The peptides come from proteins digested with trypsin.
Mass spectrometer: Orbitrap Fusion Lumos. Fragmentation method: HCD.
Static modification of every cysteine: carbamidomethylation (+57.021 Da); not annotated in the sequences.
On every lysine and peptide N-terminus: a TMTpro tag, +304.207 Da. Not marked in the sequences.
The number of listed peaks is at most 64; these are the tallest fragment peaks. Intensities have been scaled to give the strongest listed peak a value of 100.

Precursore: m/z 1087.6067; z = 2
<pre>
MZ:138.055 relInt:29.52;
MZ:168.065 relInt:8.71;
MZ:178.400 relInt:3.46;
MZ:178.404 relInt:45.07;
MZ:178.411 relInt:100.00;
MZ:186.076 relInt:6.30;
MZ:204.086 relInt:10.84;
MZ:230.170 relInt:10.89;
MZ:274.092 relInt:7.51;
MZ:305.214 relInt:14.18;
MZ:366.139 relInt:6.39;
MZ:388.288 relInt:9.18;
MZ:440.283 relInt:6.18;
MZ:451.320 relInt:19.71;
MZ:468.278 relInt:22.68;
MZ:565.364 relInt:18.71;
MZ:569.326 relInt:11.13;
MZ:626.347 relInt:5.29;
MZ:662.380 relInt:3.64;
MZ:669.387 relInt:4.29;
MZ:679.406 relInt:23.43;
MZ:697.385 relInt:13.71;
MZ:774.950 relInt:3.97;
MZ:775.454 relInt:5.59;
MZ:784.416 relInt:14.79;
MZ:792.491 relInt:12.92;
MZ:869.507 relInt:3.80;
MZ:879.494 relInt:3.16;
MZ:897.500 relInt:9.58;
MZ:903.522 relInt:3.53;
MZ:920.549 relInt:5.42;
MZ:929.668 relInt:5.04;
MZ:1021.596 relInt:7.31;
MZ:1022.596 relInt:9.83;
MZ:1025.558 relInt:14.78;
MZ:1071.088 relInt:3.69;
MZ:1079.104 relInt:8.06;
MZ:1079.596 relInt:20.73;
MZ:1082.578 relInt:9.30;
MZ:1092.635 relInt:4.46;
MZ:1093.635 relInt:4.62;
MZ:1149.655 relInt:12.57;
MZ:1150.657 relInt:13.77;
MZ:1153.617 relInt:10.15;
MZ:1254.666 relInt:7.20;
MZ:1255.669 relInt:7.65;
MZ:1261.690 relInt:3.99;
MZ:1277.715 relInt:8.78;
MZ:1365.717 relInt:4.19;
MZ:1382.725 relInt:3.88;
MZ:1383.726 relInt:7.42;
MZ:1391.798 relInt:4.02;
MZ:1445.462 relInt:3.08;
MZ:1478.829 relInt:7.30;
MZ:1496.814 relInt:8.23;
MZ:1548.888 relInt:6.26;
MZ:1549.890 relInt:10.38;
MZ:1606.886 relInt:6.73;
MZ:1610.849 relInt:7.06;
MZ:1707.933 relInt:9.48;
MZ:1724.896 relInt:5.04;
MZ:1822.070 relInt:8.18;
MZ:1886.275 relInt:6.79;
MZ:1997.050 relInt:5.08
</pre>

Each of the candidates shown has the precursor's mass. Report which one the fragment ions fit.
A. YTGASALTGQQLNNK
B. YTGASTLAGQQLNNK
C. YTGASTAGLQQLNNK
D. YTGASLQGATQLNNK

Choice D (YTGASLQGATQLNNK). Ion matches (b and y): 14 for A, 14 for B, 14 for C and 20 for D.

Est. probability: 99%
Matched peaks: 305.214: whole tag; 440.283: a1; 451.320: y1; 468.278: b1; 565.364: y2; 569.326: b2; 626.347: b3; 662.380: y3-NH3; 669.387: a4; 679.406: y3; 697.385: b4; 784.416: b5; 792.491: y4; 869.507: a6; 879.494: b6-H2O; 897.500: b6; 903.522: y5-NH3; 920.549: y5; 1021.596: y6; 1025.558: b7; 1079.104: precursor-NH3++; 1082.578: b8; 1092.635: y7; 1093.635: y7 isotope; 1149.655: y8; 1150.657: y8 isotope; 1153.617: b9; 1254.666: b10; 1255.669: b10 isotope; 1277.715: y9; 1382.725: b11